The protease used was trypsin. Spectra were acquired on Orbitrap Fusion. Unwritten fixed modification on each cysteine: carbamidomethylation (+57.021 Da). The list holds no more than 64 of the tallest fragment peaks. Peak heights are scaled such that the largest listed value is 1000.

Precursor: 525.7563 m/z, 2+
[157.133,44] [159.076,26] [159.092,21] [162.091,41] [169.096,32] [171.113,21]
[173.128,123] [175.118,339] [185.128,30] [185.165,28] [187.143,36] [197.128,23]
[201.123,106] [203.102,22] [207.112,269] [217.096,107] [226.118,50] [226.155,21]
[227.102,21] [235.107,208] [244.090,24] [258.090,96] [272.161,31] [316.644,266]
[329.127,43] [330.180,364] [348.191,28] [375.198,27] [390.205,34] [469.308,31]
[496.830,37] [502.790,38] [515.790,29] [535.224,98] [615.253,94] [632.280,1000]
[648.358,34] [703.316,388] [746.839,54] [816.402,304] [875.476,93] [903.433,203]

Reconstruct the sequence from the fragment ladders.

Precursor m/z 525.7563 at 2+ works out to 1049.498 Da neutral mass.

y ions, from the C-terminus, starting at water plus a proton (19.018):
y1 175.118: +156.100 = R
y3 375.198: +200.080 = a mass that would fit A + E
y4 535.224: +160.026 = C(+57.02)
y5 632.280: +97.056 = P
y6 703.316: +71.036 = A
y7 816.402: +113.086 = L/I
y8 903.433: +87.031 = S
MH+ - last y ion: 147.07 = F

In the b series, reading runs from the N-terminus and begins at a proton (1.007):
b2 235.107: +234.100 = a mass that would fit A + Y, or F + S, or H + P
b3 348.191: +113.084 = L/I

So far the sequence reads FSLAPC<gap 200.080>R, with masses in place of the unread parts. Leu and Ile weigh the same, so both are written L.

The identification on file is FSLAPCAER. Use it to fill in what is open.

- AE: calculated 200.080, observed 200.080
The whole peptide comes to 1049.496 Da, against 1049.498 measured.

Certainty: 99%
Fragment matches: 157.133 -> internal LA-CO, 169.096 -> internal AP, 173.128 -> internal SL-CO, 175.118 -> y1, 185.128 -> internal LA, 201.123 -> internal SL, 207.112 -> a2, 217.096 -> b2-H2O, 235.107 -> b2, 258.090 -> internal PC, 272.161 -> internal SLA, 316.644 -> y5 2+, 329.127 -> internal APC, 330.180 -> b3-H2O, 348.191 -> b3, 375.198 -> y3, 535.224 -> y4, 615.253 -> y5-NH3, 632.280 -> y5, 703.316 -> y6, 816.402 -> y7, 903.433 -> y8